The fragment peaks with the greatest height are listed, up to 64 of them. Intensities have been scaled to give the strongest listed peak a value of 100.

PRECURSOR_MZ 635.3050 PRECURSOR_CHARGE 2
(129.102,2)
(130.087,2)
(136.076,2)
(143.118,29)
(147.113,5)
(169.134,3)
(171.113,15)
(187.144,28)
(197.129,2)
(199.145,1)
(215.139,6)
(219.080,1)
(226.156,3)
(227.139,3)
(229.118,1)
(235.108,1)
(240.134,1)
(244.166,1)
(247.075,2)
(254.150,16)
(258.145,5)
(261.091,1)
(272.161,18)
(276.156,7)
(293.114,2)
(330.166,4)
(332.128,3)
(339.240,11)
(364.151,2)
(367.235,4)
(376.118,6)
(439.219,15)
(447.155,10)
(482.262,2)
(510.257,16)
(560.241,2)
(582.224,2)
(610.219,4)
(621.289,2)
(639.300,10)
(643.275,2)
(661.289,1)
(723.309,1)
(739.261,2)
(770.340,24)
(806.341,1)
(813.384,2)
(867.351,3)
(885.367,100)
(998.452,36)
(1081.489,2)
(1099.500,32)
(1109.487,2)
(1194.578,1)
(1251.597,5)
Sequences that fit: {"GLTIDMEAYEK": 0.99}
Modified residues: none; Monoisotopic mass: 1268.5959 Da; Bond coverage: 9 of 10; Stretches of unproven order: G1-L2
Marked peaks: y1-18 = 129.10, y1-17 = 130.09, Y immonium = 136.08, a2 = 143.12, y1 = 147.11, b2 = 171.11, int(LT-28) = 187.14, int(LT-18) = 197.13, int(LT) = 215.14, int(DM-28) = 219.08, int(ID) = 229.12, int(AY) = 235.11, a3 = 244.17, int(DM) = 247.08, b3-18 = 254.15, y2-18 = 258.15, int(ME) = 261.09, b3 = 272.16, y2 = 276.16, int(YE) = 293.11, int(TID) = 330.17, int(MEA) = 332.13, int(EAY) = 364.15, b4-18 = 367.24, int(DME) = 376.12, y3 = 439.22, int(DMEA) = 447.16, b5-18 = 482.26, y4 = 510.26, y5-18 = 621.29, y5 = 639.30, y6 = 770.34, b8-18 = 813.38, y7-18 = 867.35, y7 = 885.37, y8 = 998.45, y9-18 = 1081.49, y9 = 1099.50, y10-18 = 1194.58

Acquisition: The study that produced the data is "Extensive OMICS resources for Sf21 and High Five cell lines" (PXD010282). Species in the dataset: Spodoptera frugiperda and Trichoplusia ni. The peptides come from proteins digested with trypsin. Fragment peaks have been charge-reduced to 1+ wherever their charge could be determined.